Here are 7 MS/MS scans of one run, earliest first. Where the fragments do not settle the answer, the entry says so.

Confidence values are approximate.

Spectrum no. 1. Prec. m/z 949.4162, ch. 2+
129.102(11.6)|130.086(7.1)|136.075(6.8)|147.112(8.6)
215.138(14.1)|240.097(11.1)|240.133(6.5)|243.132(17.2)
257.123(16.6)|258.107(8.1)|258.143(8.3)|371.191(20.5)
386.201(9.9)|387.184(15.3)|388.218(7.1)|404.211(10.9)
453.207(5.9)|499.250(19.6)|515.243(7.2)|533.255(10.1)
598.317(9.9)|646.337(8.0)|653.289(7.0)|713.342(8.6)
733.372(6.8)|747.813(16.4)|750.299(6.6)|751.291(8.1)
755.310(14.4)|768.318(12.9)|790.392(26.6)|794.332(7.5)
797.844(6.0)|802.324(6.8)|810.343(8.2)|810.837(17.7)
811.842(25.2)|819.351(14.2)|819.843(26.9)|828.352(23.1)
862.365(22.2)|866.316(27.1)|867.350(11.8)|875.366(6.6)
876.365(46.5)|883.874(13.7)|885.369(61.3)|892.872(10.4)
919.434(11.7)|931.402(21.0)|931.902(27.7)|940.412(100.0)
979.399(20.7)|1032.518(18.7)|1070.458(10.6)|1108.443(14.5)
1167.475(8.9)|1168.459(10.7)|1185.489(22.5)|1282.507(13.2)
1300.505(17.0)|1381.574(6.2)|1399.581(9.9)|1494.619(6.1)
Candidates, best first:
1. LEQQVDDLEGSLEQEK + a calcium ion in place of two protons (+37.947 Da) (site open) [fairly confident]
Observed mass: 1896.818 Da
Identified fragments:
129.102(11.6) y1-H2O+|130.086(7.1) y1-NH3+|136.075(6.8) unknown|147.112(8.6) y1+
215.138(14.1) a2+|240.097(11.1) EQ-H2O internal|240.133(6.5) unknown|243.132(17.2) b2+
257.123(16.6) QQ internal|258.107(8.1) EQ internal|258.143(8.3) y2-H2O+|371.191(20.5) b3+
386.201(9.9) y3-H2O+|387.184(15.3) y3-NH3+|388.218(7.1) unknown|404.211(10.9) y3+
453.207(5.9) unknown|499.250(19.6) b4+|515.243(7.2) y4-H2O+|533.255(10.1) y4+
598.317(9.9) b5+|646.337(8.0) y5+|653.289(7.0) unknown|713.342(8.6) b6+
733.372(6.8) y6+|747.813(16.4) unknown|750.299(6.6) unknown|751.291(8.1) unknown
755.310(14.4) unknown|768.318(12.9) unknown|790.392(26.6) y7+|794.332(7.5) unknown
797.844(6.0) unknown|802.324(6.8) unknown|810.343(8.2) unknown|810.837(17.7) unknown
811.842(25.2) unknown|819.351(14.2) y14-H2O++|819.843(26.9) y14-NH3++|828.352(23.1) y14++
862.365(22.2) unknown|866.316(27.1) b7+|867.350(11.8) unknown|875.366(6.6) unknown
876.365(46.5) unknown|883.874(13.7) y15-H2O++|885.369(61.3) unknown|892.872(10.4) y15++
919.434(11.7) y8+|931.402(21.0) unknown|931.902(27.7) unknown|940.412(100.0) precursor-H2O++
979.399(20.7) b8+|1032.518(18.7) y9+|1070.458(10.6) unknown|1108.443(14.5) b9+
1167.475(8.9) y10-H2O+|1168.459(10.7) y10-NH3+|1185.489(22.5) y10+|1282.507(13.2) y11-H2O+
1300.505(17.0) y11+|1381.574(6.2) y12-H2O+|1399.581(9.9) y12+|1494.619(6.1) b13+

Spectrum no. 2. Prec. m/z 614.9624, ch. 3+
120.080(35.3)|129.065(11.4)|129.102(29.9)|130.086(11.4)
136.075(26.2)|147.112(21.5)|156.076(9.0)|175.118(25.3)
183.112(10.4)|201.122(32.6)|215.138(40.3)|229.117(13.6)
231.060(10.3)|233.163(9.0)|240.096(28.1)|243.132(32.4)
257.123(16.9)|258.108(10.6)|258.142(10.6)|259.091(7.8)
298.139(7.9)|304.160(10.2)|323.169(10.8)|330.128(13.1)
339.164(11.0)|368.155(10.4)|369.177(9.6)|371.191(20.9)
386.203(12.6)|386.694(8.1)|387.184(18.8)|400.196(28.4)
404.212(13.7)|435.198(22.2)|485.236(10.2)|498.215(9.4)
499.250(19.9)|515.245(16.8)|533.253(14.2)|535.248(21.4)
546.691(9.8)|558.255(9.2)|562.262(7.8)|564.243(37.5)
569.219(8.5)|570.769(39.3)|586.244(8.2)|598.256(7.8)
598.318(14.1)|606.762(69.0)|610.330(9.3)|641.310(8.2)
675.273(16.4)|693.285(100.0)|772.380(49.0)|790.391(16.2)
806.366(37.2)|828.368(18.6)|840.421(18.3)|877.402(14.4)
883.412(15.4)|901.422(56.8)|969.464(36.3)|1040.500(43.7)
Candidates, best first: none found
Observed mass: 1841.865 Da

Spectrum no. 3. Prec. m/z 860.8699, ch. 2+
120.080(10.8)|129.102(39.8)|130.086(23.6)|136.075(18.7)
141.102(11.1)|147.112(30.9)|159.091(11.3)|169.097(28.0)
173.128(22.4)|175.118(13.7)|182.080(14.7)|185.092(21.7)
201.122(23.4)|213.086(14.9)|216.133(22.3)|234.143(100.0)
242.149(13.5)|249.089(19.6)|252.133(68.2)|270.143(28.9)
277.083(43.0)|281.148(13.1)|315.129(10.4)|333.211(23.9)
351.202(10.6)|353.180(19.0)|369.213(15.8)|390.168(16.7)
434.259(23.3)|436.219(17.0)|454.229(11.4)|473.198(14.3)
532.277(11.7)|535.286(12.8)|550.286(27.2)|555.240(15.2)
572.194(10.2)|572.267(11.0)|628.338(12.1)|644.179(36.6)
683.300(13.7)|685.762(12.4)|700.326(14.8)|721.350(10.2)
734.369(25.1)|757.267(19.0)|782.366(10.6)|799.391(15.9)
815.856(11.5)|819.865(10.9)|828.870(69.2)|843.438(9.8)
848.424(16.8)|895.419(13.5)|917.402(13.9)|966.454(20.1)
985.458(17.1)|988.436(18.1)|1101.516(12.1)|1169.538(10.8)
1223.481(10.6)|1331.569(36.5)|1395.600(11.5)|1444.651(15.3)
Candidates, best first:
1. M[+15.9949]EIDDLASNMETVSK with a sodium ion in place of a proton (+21.982 Da) (unlocalised) [fairly confident]
Source protein: Myosin-4 (Myh4, Q5SX39)
Residues: 1230-1244
Observed mass: 1719.725 Da
Identified fragments:
120.080(10.8) unknown|129.102(39.8) y1-H2O+|130.086(23.6) y1-NH3+|136.075(18.7) unknown
141.102(11.1) unknown|147.112(30.9) y1+|159.091(11.3) unknown|169.097(28.0) unknown
173.128(22.4) unknown|175.118(13.7) unknown|182.080(14.7) unknown|185.092(21.7) unknown
201.122(23.4) unknown|213.086(14.9) b2-CH4SO+|216.133(22.3) y2-H2O+|234.143(100.0) y2+
242.149(13.5) unknown|249.089(19.6) a2+|252.133(68.2) unknown|270.143(28.9) unknown
277.083(43.0) b2+|281.148(13.1) unknown|315.129(10.4) unknown|333.211(23.9) y3+
351.202(10.6) unknown|353.180(19.0) unknown|369.213(15.8) unknown|390.168(16.7) b3+
434.259(23.3) y4+|436.219(17.0) unknown|454.229(11.4) unknown|473.198(14.3) unknown
532.277(11.7) unknown|535.286(12.8) unknown|550.286(27.2) unknown|555.240(15.2) unknown
572.194(10.2) unknown|572.267(11.0) unknown|628.338(12.1) unknown|644.179(36.6) unknown
683.300(13.7) unknown|685.762(12.4) unknown|700.326(14.8) unknown|721.350(10.2) unknown
734.369(25.1) unknown|757.267(19.0) unknown|782.366(10.6) unknown|799.391(15.9) unknown
815.856(11.5) unknown|819.865(10.9) unknown|828.870(69.2) precursor-CH4SO++|843.438(9.8) unknown
848.424(16.8) unknown|895.419(13.5) y8+|917.402(13.9) unknown|966.454(20.1) y9+
985.458(17.1) unknown|988.436(18.1) unknown|1101.516(12.1) unknown|1169.538(10.8) unknown
1223.481(10.6) b11-CH4SO+|1331.569(36.5) y12+|1395.600(11.5) unknown|1444.651(15.3) y13+

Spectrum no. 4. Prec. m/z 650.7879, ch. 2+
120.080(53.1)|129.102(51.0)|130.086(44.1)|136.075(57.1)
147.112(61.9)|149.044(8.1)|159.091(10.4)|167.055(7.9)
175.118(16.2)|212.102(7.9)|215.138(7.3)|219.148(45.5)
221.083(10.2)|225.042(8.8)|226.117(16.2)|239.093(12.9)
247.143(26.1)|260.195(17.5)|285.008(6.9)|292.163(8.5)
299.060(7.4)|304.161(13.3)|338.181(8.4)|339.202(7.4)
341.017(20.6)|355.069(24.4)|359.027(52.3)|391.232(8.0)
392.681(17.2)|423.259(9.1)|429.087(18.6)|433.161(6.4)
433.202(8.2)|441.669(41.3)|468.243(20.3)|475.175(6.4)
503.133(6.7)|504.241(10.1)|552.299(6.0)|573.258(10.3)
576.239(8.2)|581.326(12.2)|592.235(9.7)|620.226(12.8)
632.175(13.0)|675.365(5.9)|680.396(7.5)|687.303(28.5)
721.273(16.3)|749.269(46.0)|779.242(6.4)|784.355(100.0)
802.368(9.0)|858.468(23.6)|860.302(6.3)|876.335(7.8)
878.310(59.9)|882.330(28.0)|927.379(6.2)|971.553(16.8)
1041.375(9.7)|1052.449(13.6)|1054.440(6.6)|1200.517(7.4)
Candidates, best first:
1. VFADYEEYIK with an aluminium ion in place of three protons (+23.958 Da) (unlocalised) [fairly confident]
Source protein: Glycogen phosphorylase, muscle form (Pygm, Q9WUB3)
Residues: 774-783
Observed mass: 1299.561 Da
Identified fragments:
120.080(53.1) immonium F|129.102(51.0) y1-H2O+|130.086(44.1) y1-NH3+|136.075(57.1) immonium Y
147.112(61.9) y1+|149.044(8.1) unknown|159.091(10.4) unknown|167.055(7.9) unknown
175.118(16.2) unknown|212.102(7.9) unknown|215.138(7.3) unknown|219.148(45.5) a2+
221.083(10.2) unknown|225.042(8.8) unknown|226.117(16.2) unknown|239.093(12.9) unknown
247.143(26.1) b2+|260.195(17.5) y2+|285.008(6.9) unknown|292.163(8.5) unknown
299.060(7.4) unknown|304.161(13.3) unknown|338.181(8.4) unknown|339.202(7.4) unknown
341.017(20.6) unknown|355.069(24.4) unknown|359.027(52.3) unknown|391.232(8.0) unknown
392.681(17.2) unknown|423.259(9.1) y3+|429.087(18.6) unknown|433.161(6.4) unknown
433.202(8.2) b4+|441.669(41.3) unknown|468.243(20.3) unknown|475.175(6.4) unknown
503.133(6.7) ADYE[+23.9581] internal|504.241(10.1) unknown|552.299(6.0) y4+|573.258(10.3) unknown
576.239(8.2) unknown|581.326(12.2) unknown|592.235(9.7) unknown|620.226(12.8) unknown
632.175(13.0) unknown|675.365(5.9) unknown|680.396(7.5) unknown|687.303(28.5) unknown
721.273(16.3) a6+|749.269(46.0) b6+|779.242(6.4) unknown|784.355(100.0) unknown
802.368(9.0) unknown|858.468(23.6) unknown|860.302(6.3) b7-H2O+|876.335(7.8) unknown
878.310(59.9) b7+|882.330(28.0) unknown|927.379(6.2) unknown|971.553(16.8) unknown
1041.375(9.7) b8+|1052.449(13.6) unknown|1054.440(6.6) y8+|1200.517(7.4) unknown

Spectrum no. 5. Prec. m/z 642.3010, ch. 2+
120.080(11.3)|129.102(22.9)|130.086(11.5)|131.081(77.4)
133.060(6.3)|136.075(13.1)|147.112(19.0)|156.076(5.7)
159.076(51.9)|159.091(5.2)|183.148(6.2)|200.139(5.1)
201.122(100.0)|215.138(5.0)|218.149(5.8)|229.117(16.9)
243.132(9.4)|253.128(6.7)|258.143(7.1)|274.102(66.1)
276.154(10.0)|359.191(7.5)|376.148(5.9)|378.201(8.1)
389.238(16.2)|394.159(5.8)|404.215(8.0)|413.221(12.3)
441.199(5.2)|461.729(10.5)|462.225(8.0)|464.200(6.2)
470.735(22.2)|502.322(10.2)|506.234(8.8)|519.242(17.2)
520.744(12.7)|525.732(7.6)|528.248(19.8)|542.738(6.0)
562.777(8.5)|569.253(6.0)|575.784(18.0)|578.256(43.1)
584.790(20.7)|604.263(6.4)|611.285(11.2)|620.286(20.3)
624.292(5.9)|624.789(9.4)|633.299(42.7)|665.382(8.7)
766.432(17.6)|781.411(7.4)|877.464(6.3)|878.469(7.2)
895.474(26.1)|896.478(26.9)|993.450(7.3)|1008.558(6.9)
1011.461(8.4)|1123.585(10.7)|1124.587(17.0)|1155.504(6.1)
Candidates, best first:
1. DIDDLELTLAK plus a calcium ion in place of two protons (+37.947 Da), site not determined [fairly confident]
Observed mass: 1282.587 Da
Identified fragments:
120.080(11.3) unknown|129.102(22.9) y1-H2O+|130.086(11.5) y1-NH3+|131.081(77.4) unknown
133.060(6.3) unknown|136.075(13.1) unknown|147.112(19.0) y1+|156.076(5.7) unknown
159.076(51.9) unknown|159.091(5.2) unknown|183.148(6.2) unknown|200.139(5.1) y2-H2O+
201.122(100.0) a2+|215.138(5.0) unknown|218.149(5.8) y2+|229.117(16.9) b2+
243.132(9.4) unknown|253.128(6.7) unknown|258.143(7.1) unknown|274.102(66.1) unknown
276.154(10.0) unknown|359.191(7.5) unknown|376.148(5.9) unknown|378.201(8.1) unknown
389.238(16.2) unknown|394.159(5.8) unknown|404.215(8.0) unknown|413.221(12.3) unknown
441.199(5.2) unknown|461.729(10.5) y8-H2O++|462.225(8.0) y8-NH3++|464.200(6.2) unknown
470.735(22.2) y8++|502.322(10.2) unknown|506.234(8.8) unknown|519.242(17.2) y9-H2O++
520.744(12.7) unknown|525.732(7.6) unknown|528.248(19.8) y9++|542.738(6.0) unknown
562.777(8.5) unknown|569.253(6.0) unknown|575.784(18.0) y10-H2O++|578.256(43.1) unknown
584.790(20.7) y10++|604.263(6.4) unknown|611.285(11.2) unknown|620.286(20.3) unknown
624.292(5.9) unknown|624.789(9.4) unknown|633.299(42.7) precursor-H2O++|665.382(8.7) unknown
766.432(17.6) unknown|781.411(7.4) unknown|877.464(6.3) unknown|878.469(7.2) unknown
895.474(26.1) unknown|896.478(26.9) unknown|993.450(7.3) unknown|1008.558(6.9) unknown
1011.461(8.4) unknown|1123.585(10.7) unknown|1124.587(17.0) unknown|1155.504(6.1) unknown

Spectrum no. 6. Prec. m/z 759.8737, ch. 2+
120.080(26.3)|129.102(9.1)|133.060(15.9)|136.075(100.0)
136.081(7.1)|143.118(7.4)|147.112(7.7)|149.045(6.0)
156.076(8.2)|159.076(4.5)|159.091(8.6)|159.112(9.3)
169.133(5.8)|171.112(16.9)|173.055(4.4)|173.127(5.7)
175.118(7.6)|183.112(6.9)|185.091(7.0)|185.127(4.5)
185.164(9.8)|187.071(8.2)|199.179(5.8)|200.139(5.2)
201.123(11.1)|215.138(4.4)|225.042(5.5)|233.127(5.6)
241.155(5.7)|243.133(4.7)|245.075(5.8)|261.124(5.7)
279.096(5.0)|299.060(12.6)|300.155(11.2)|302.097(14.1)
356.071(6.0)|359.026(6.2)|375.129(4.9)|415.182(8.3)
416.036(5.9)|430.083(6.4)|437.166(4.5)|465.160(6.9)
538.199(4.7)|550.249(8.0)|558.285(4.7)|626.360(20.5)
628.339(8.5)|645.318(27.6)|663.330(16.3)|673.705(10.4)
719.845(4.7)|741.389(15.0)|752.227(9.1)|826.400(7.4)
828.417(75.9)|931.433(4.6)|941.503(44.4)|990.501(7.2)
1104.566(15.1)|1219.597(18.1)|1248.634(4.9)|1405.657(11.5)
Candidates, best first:
1. IGEDYISDLD[-18.0106]QLR [fairly confident]
Elemental formula: C66H103N17O24
Precursor mass error: -2.2 ppm
Explained intensity: 55%
Bonds covered: 9 of 12
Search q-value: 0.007
Source protein: Glycogen phosphorylase, muscle form (Pygm, Q9WUB3)
Residues: 508-520
Observed mass: 1517.733 Da
Identified fragments:
120.080(26.3) unknown|129.102(9.1) unknown|133.060(15.9) unknown|136.075(100.0) immonium Y
136.081(7.1) unknown|143.118(7.4) a2+|147.112(7.7) unknown|149.045(6.0) unknown
156.076(8.2) unknown|159.076(4.5) GE-CO internal|159.091(8.6) unknown|159.112(9.3) unknown
169.133(5.8) unknown|171.112(16.9) b2+|173.055(4.4) unknown|173.127(5.7) IS-CO internal
175.118(7.6) y1+|183.112(6.9) IS-H2O internal|185.091(7.0) unknown|185.127(4.5) unknown
185.164(9.8) unknown|187.071(8.2) GE internal|199.179(5.8) unknown|200.139(5.2) unknown
201.123(11.1) IS internal|215.138(4.4) unknown|225.042(5.5) unknown|233.127(5.6) unknown
241.155(5.7) unknown|243.133(4.7) unknown|245.075(5.8) ED internal|261.124(5.7) unknown
279.096(5.0) DY internal|299.060(12.6) unknown|300.155(11.2) b3+|302.097(14.1) GED internal
356.071(6.0) unknown|359.026(6.2) unknown|375.129(4.9) unknown|415.182(8.3) b4+
416.036(5.9) unknown|430.083(6.4) unknown|437.166(4.5) unknown|465.160(6.9) GEDY internal
538.199(4.7) unknown|550.249(8.0) unknown|558.285(4.7) unknown|626.360(20.5) y5+
628.339(8.5) unknown|645.318(27.6) unknown|663.330(16.3) unknown|673.705(10.4) unknown
719.845(4.7) unknown|741.389(15.0) y6+|752.227(9.1) unknown|826.400(7.4) unknown
828.417(75.9) y7+|931.433(4.6) unknown|941.503(44.4) y8+|990.501(7.2) unknown
1104.566(15.1) y9+|1219.597(18.1) y10+|1248.634(4.9) unknown|1405.657(11.5) y12+

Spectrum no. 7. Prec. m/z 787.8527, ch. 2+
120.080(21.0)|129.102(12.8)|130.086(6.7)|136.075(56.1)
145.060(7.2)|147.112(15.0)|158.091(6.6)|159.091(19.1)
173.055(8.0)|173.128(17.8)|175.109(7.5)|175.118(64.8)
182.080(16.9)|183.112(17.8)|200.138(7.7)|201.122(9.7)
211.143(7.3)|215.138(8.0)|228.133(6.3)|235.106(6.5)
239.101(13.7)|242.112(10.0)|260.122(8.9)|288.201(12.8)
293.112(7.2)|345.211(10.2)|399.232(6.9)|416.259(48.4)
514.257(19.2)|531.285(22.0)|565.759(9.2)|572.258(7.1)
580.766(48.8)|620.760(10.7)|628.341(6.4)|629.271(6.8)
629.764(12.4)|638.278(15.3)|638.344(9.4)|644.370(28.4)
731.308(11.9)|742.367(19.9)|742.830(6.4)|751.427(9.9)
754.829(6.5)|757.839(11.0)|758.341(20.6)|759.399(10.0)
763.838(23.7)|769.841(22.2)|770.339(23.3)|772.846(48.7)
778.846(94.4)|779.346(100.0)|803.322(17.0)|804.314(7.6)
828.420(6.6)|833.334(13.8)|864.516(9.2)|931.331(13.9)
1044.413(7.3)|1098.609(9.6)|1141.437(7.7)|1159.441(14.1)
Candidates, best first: no confident match
Observed mass: 1573.691 Da

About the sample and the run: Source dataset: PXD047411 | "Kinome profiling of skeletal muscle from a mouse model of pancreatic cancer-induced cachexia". The sample was prepared from Mus musculus. The sample: strain: C57BL/6J; material: quadriceps muscle; extract: multiplexed kinase inhibitor bead enrichment. Digest: trypsin. MS/MS on Q Exactive HF, fragmentation by HCD.